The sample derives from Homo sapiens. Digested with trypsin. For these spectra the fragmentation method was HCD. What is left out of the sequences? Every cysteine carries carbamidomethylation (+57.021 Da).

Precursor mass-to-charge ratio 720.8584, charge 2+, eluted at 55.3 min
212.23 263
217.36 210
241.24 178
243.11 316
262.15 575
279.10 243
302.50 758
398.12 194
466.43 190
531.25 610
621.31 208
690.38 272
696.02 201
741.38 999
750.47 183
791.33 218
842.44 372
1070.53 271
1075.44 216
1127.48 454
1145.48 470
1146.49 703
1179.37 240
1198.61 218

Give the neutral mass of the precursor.
Multiplying (m/z − 1.00728) by 2 gives a neutral mass of 1439.702 Da.

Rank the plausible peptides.
NQQDLTPIPGDSR
Confidence: confident, 99%
Close rivals: -

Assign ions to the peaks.
262.15 -> y2 +SR, 531.25 -> y5 +PGD, 741.38 -> y7 +PI, 842.44 -> y8 +T, 1198.61 -> y11 +QDL, 243.11 -> b2 +NQ

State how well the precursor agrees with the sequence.
We calculate m/z 720.8575, so the error is +1.2 ppm.

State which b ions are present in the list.
b2.

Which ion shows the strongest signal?
That peak, m/z 741.38, is y7: the last 7 residues (PIPGDSR), charge 1+.